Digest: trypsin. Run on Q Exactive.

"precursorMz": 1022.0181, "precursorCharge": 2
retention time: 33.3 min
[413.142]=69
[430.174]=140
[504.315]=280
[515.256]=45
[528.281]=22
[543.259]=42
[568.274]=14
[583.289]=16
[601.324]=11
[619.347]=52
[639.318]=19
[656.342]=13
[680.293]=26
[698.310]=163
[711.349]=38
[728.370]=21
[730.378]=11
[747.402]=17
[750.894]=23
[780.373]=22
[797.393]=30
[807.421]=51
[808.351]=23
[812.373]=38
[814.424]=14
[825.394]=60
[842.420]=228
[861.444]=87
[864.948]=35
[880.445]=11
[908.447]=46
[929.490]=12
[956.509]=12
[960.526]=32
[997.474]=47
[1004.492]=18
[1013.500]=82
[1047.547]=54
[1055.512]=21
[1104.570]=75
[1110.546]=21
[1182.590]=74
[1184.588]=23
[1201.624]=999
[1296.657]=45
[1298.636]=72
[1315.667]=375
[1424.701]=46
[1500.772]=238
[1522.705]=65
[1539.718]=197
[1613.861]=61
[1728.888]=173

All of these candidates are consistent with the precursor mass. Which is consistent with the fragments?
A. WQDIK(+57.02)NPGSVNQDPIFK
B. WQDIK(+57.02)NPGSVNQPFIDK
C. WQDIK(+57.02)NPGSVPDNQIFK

WQDIK(+57.02)NPGSVNQDPIFK, listed as A. The b and y ions that match come to 24 for A, 22 for B and 18 for C.

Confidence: 0.90
Peak identities:
1201.624,y11
1315.667,y12
504.315,y4
1500.772,y13
842.420,b6
1539.718,b13
1728.888,y15
430.174,b3
861.444,y7
1013.500,parent-NH3++
1104.570,y10
1182.590,b10
1298.636,y12-NH3
413.142,b3-NH3
1522.705,b13-NH3
1613.861,y14
825.394,b6-NH3
1047.547,y9
619.347,y5
807.421,y14++
1424.701,b12
1296.657,b11
543.259,b4
711.349,b5-NH3
864.948,y15++
960.526,y8
1184.588,y11-NH3
750.894,y13++
528.281,int DIK(+57.02)N
728.370,b5
747.402,y6
583.289,b10-NH3++
814.424,a6
601.324,y11++
730.378,y6-NH3